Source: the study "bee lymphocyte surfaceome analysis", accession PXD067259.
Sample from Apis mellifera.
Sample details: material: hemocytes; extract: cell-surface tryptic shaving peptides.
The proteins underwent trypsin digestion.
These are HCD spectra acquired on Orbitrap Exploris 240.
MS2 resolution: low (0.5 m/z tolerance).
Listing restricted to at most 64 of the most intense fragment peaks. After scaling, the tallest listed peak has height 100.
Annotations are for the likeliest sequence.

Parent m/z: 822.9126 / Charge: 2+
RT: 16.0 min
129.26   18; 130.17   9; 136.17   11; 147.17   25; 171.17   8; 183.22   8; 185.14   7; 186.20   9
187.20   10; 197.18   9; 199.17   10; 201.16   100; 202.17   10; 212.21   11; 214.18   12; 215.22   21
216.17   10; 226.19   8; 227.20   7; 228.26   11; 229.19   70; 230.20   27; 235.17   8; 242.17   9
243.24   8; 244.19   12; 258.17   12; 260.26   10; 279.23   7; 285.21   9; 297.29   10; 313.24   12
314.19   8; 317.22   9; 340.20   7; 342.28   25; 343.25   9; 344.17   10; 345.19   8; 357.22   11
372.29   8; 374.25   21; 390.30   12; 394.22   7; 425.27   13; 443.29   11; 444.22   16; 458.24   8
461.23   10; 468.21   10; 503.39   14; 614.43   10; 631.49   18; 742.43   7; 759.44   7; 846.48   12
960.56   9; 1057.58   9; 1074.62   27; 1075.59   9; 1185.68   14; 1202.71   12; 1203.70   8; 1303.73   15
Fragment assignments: 147.17 (y1), 260.26 (y2), 374.25 (y3), 503.39 (y4), 631.49 (y5), 759.44 (y6), 846.48 (y7), 960.56 (y8), 1074.62 (y9), 1202.71 (y10), 1303.73 (y11), 229.19 (b2), 342.28 (b3), 443.29 (b4), 129.26 (y1-18), 614.43 (y5-17), 742.43 (y6-17), 1057.58 (y9-17), 1185.68 (y10-17), 425.27 (b4-18), 201.16 (a2), 1075.59 (y9 iso1), 1203.70 (y10 iso1)
Likeliest peptide: DILTQNNSQQENLK
Assignment confidence: 99%
Competing matches: none
Mods: none; Formula: C67H113N21O27; Theoretical neutral mass: 1643.8115 Da; Matched intensity: 53%; Backbone bonds with an ion: 12 of 13; Species: Apis mellifera; Measured neutral mass: 1643.811 Da; Order not fixed by the main ion series: D1-I2